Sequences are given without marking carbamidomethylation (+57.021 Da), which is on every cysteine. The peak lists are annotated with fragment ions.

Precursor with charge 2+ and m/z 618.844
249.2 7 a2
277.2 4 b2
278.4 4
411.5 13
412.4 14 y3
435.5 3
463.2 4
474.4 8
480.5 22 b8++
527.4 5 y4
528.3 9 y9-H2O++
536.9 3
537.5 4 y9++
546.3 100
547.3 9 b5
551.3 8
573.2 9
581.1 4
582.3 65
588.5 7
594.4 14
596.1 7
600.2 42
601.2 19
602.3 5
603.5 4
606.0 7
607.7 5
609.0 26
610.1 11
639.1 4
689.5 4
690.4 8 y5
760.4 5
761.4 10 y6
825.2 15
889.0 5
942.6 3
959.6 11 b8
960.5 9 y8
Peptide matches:
#1 YIAQAYDK(+6.02)PR(+6.02) (prob. 99%)
Mods: a heavy SILAC label on K8 and a heavy SILAC label on R10
Molecular formula: C44[13C]12H85N15O16
Monoisotopic mass: 1235.6701 Da
Intensity explained: 22%
Bond coverage: 7 of 9
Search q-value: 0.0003
Order not fixed by the main ion series: A3-Q4, P9-R10

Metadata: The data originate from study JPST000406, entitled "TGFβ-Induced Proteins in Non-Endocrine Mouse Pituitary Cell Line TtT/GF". Source species: Mus musculus. Sample details: strain: TtT/GF; material: cultured cells; silac mix: vehicle (light) and TGFβ (heavy); fraction: fraction 21. Proteins were subjected to digestion with trypsin. Source instrument: LTQ Orbitrap. Fragment tolerance: 0.5 m/z.